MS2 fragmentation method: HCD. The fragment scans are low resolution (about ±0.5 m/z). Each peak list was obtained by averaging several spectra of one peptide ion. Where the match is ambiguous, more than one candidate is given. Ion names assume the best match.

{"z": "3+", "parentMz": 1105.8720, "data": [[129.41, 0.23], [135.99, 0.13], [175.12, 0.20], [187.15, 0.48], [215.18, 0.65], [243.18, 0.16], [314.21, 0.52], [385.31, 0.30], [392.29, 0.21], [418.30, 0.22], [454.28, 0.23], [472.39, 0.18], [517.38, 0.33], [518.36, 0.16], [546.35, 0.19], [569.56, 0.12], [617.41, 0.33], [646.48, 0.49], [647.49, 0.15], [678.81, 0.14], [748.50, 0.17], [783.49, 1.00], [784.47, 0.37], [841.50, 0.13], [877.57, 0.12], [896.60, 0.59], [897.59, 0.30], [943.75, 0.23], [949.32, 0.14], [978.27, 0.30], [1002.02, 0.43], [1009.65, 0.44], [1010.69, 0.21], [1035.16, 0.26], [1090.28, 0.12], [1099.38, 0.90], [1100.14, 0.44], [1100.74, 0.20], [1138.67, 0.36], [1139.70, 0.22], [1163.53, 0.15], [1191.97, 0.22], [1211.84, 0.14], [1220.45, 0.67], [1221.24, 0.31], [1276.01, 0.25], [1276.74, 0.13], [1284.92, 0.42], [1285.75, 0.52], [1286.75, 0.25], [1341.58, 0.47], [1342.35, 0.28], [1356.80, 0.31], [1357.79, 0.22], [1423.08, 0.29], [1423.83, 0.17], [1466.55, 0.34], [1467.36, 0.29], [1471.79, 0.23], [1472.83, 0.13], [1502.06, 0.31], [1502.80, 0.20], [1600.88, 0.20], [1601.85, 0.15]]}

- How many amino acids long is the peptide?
  30 residues long.

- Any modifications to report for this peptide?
  Nope.

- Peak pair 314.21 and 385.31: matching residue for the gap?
  Taking the difference yields 71.10, in agreement with alanine (A), residue mass 71.04.

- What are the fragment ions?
  y1 (175.12), y3 (418.30), y4 (517.38), y5 (646.48), y6 (783.49), y6++ (392.29), y7 (896.60), y8 (1009.65), y9 (1138.67), y10 (1285.75), y11 (1356.80), y12 (1471.79), y13 (1600.88), y16++ (943.75), y19++ (1099.38), y20++ (1163.53), y21++ (1191.97), y22++ (1220.45), y23++ (1284.92), y24++ (1341.58), y25++ (1423.08), y26++ (1466.55), y26+++ (978.27), y27++ (1502.06), b2 (215.18), b3 (314.21), b4 (385.31), b5 (472.39), b7 (748.50), b8 (877.57), b5-H2O (454.28), b6-H2O (617.41), a2 (187.15), y5 iso1 (647.49), y6 iso1 (784.47), y7 iso1 (897.59), y8 iso1 (1010.69), y9 iso1 (1139.70), y10 iso1 (1286.75), y11 iso1 (1357.79), y12 iso1 (1472.83), y13 iso1 (1601.85)

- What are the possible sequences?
  DVVASYLEGGKPVDEGVEDAFELLHEVNER
Estimated probability: 0.99